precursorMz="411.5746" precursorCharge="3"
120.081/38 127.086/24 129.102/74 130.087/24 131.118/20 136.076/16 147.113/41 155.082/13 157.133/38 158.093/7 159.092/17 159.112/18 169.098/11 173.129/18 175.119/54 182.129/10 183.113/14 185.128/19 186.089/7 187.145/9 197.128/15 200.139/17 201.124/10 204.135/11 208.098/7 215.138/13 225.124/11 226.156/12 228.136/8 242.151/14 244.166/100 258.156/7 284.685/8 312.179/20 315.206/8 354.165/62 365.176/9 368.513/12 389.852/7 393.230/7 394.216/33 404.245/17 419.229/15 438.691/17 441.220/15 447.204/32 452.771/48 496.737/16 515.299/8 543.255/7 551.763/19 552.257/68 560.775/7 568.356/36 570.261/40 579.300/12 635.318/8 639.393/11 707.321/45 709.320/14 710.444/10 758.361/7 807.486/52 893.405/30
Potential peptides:
#1 LASGPPAAPAKPR, probability 99%
Modified residues: none | Chemical formula: C55H93N17O15 | Monoisotopic mass: 1231.7037 Da | Precursor error: -1.4 ppm | Explained intensity: 28% | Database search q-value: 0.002 | Observed mass: 1231.702 Da | Stretches of unproven order: L1-A2, S3-G4, P6-A7, P9-P12
Fragment ions:
175.119  y1
568.356  y5
284.685  y5++
639.393  y6
807.486  y8
404.245  y8++
452.771  y9++
185.128  b2
158.093  y1-NH3
157.133  a2
244.166  a3

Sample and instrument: Proteins were cut into peptides with trypsin. Which fragmentation method? HCD.